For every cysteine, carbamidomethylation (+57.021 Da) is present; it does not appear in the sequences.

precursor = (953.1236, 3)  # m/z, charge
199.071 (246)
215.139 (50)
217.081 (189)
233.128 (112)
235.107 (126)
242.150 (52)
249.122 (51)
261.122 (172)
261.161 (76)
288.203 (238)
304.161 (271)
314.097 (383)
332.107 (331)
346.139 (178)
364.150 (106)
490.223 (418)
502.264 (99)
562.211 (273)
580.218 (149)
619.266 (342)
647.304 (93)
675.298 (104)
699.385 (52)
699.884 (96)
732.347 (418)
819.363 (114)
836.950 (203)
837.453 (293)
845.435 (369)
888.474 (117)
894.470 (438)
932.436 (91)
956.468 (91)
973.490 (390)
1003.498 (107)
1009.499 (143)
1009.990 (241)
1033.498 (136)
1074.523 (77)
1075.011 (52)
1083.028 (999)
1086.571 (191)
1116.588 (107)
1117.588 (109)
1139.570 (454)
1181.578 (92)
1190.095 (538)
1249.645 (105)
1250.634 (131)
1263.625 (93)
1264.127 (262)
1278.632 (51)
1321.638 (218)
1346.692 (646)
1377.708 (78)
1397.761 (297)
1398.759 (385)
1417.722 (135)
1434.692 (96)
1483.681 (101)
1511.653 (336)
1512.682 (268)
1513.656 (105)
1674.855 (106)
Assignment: DTDFTIFDDDRVAPYLQLIEGEER
Certainty: very high
Theoretical neutral mass: 2856.3454 Da
Share of listed intensity explained: 74%
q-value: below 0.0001
Measured neutral mass: 2856.349 Da
Annotation: b2-H2O (199.07), internal-TI (215.14), b2 (217.08), internal-PY-CO (233.13), internal-LQ (242.15), internal-FT (249.12), internal-PY (261.12), internal-IF (261.16), y2 (304.16), b3-H2O (314.10), b3 (332.11), internal-TDF-H2O (346.14), internal-TDF (364.15), y4 (490.22), internal-PYLQ (502.26), b5-H2O (562.21), b5 (580.22), y5 (619.27), b6-H2O (675.30), y6 (732.35), y14++ (836.95), y14++ M+1 (837.45), y7 (845.44), y15++ (894.47), y8-NH3 (956.47), y8 (973.49), y17++ (1009.50), y18-NH3++ (1074.52), y18++ (1083.03), y9 (1086.57), y19++ (1139.57), y20-NH3++ (1181.58), y20++ (1190.10), y10 (1249.65), y21++ (1263.63), y21++ M+1 (1264.13), y11 (1346.69), y12 (1417.72), b13 (1511.65)

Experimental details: The sample was taken from Mytilus edulis. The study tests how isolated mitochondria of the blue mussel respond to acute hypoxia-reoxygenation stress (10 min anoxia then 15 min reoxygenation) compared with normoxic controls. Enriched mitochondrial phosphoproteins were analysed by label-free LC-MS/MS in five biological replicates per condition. Experimental condition: material: digestive gland mitochondria; extract: phosphoprotein enrichment; treatment: hypoxia-reoxygenation (10 min anoxia, 15 min reoxygenation). Peptides were generated by digestion with trypsin. MS instrument: Q Exactive.